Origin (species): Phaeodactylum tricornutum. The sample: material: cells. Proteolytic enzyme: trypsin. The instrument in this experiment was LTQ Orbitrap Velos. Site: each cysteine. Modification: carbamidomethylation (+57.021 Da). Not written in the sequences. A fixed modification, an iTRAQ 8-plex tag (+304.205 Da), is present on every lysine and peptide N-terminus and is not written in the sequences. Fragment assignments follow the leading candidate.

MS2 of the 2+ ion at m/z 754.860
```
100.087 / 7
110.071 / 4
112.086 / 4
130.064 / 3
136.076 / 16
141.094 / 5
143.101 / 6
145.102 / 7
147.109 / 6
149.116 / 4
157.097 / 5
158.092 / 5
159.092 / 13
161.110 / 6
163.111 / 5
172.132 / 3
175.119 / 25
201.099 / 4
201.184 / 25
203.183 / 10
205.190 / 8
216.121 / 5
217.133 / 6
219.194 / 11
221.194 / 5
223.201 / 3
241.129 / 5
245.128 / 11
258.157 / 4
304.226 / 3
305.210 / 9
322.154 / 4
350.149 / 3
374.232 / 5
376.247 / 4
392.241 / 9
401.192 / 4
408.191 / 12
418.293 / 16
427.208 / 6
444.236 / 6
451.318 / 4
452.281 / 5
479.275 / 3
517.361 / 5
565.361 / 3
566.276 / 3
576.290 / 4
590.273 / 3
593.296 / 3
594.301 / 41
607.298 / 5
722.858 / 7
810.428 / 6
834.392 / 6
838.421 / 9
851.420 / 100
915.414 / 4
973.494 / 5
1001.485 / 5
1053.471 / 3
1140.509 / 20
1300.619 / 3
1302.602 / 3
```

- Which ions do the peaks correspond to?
  175.12 (y1 +R); 322.15 (y2 +M(+15.99)); 915.41 (y6); 392.24 (b1 +S); 479.28 (b2 +S); 594.30 (b3 +D); 838.42 (b5 +PF); 1001.49 (b6 +Y); 158.09 (y1-NH3); 258.16 (y2-CH4SO); 444.24 (y3-CH4SO); 607.30 (y4-CH4SO); 851.42 (y6-CH4SO); 1053.47 (y8-CH4SO); 576.29 (b3-H2O); 810.43 (a5); 973.49 (a6); 722.86 (parent-CH4SO^2); 408.19 (internal PFY); 112.09 (imm R-NH3); 136.08 (imm Y); 159.09 (imm W); 305.21 (whole tag)

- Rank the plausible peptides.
  SSDPFYWM(+15.99)R
Match probability: 99%

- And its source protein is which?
  Translocon Sec61/SecY plug domain-containing protein (PTTT1_LOCUS49329, A0A8J9TY74), residues 33 to 41.

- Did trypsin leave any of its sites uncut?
  The peptide contains none.